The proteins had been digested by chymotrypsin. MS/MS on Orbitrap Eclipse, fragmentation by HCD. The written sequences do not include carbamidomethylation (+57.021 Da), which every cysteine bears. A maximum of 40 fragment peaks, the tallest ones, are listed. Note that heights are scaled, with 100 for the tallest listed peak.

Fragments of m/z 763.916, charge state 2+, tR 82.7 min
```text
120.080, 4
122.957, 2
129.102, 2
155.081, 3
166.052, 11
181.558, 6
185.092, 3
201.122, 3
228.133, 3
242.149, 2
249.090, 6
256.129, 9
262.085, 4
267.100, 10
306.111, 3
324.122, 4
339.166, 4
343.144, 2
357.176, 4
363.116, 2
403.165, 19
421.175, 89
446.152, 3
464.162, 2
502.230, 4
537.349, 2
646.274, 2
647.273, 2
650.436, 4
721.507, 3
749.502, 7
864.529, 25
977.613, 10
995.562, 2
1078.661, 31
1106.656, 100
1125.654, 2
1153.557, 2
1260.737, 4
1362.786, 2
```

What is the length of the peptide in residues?
14 residues.

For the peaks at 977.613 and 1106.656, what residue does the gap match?
Delta = 129.043; match: glutamate (E) (residue mass 129.043).

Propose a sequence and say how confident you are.
VPRAILVDLEPGTM[Oxidation]
Certainty: confident, 99%

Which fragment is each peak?
166.052 is y1; 267.100 is y2; 324.122 is y3; 421.175 is y4; 537.349 is b5; 650.436 is b6; 749.502 is b7; 864.529 is b8; 977.613 is b9; 1106.656 is b10; 1260.737 is b12; 249.090 is y2-H2O; 306.111 is y3-H2O; 357.176 is y4-CH4SO; 403.165 is y4-H2O; 721.507 is a7; 1078.661 is a10; 155.081 is int. PG; 256.129 is int. PGT

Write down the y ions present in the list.
y1, y2, y3 and y4.

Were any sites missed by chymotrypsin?
It contains 2, located after L6 and L9.

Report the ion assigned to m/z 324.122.
Peak m/z 324.122 -> y3: the last 3 residues (GTM), charge 1+.

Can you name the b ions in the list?
b5, b6, b7, b8, b9, b10 and b12.